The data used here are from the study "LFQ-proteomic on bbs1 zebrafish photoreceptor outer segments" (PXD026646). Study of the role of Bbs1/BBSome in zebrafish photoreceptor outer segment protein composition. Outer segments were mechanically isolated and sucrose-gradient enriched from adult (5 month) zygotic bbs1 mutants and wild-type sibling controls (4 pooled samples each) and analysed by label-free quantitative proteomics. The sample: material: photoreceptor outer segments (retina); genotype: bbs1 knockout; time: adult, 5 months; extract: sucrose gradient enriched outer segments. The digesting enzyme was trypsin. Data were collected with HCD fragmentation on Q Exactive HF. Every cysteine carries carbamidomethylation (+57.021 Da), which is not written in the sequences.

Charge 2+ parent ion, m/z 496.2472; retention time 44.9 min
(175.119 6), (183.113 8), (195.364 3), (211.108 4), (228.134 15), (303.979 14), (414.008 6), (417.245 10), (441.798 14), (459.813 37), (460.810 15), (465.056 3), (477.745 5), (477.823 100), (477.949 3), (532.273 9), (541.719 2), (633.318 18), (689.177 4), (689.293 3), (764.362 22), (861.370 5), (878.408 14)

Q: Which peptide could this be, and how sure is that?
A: LNMTDIER (prob. 99%)

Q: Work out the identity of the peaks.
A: 175.119 (y1), 211.108 (b2-NH3), 228.134 (b2), 417.245 (y3), 532.273 (y4), 633.318 (y5), 764.362 (y6), 861.370 (y7-NH3), 878.408 (y7)